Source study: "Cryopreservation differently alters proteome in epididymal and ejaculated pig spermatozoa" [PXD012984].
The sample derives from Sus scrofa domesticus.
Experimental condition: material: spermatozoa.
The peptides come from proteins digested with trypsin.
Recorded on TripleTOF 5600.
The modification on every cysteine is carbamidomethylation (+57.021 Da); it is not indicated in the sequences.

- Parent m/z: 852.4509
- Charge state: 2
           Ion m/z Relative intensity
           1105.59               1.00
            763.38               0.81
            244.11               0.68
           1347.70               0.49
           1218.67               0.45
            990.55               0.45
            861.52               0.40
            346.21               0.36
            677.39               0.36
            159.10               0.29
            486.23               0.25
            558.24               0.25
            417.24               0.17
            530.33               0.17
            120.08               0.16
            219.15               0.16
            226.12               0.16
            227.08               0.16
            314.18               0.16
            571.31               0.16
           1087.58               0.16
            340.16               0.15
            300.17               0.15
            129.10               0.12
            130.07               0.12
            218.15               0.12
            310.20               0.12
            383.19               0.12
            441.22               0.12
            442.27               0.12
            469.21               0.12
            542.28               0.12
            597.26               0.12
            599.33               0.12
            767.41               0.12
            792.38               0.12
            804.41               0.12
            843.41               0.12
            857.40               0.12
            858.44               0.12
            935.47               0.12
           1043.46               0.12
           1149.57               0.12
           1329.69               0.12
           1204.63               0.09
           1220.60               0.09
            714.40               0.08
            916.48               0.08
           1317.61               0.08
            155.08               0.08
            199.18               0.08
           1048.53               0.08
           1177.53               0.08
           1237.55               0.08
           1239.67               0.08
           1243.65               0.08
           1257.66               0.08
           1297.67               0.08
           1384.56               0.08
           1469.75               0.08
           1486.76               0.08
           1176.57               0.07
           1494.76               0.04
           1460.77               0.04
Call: WGLEIDEALFLAGAAK (99%)
Modified residues: none; Explained intensity: 46%; Cleavages seen: 11 of 15; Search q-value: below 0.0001; Neutral mass: 1702.887 Da; Residues whose order the peaks leave open: W1-G2, A8-L9, G13-A14, A15-K16
Ions assigned: y11 1105.59, b2 244.11, y13 1347.70, y12 1218.67, y10 990.55, y9 861.52, y4 346.21, y7 677.39, b4 486.23, y5 417.24, y6 530.33, imm. F 120.08, y11-H2O 1087.58, y2 218.15, y13-H2O 1329.69, b14 1486.76